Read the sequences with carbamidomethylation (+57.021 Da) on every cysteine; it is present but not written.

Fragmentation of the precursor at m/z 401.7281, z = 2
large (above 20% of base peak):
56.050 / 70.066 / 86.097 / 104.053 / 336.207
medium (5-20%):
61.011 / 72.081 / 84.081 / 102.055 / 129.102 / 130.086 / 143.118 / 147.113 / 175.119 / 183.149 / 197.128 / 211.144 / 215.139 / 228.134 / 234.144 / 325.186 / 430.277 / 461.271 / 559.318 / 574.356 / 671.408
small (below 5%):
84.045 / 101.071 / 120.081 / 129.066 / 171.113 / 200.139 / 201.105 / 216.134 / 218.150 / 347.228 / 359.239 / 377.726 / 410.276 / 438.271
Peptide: MPINLSK
Conf.: confident, 99%
PTMs: none
Chemical formula: C35H63N9O10S
Calculated mass: 801.4419 Da
Mass error: -0.3 ppm
Explained intensity: 74%
From protein: Bacterial stress protein (yceD_2, C7G892)
Protein positions: 1-7
Fragment assignments: 70.066 (immonium P), 84.081 (immonium K-NH3), 86.097 (immonium L/I), 104.053 (immonium M), 129.102 (y_1-H2O), 130.086 (y_1-NH3), 147.113 (y_1), 183.149 (internal PI-CO), 200.139 (internal IN-CO), 201.105 (a_2), 211.144 (internal PI), 216.134 (y_2-H2O), 228.134 (internal IN), 234.144 (y_2), 325.186 (internal PIN), 336.207 (y_6^2), 347.228 (y_3), 438.271 (internal PINL), 461.271 (y_4), 574.356 (y_5), 671.408 (y_6)

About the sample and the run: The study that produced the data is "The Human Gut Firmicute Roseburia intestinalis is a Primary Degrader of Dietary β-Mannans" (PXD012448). The sample under study is from Roseburia intestinalis L1-82. Protein cleavage by trypsin. Fragmentation was carried out by HCD, with Q Exactive as the instrument.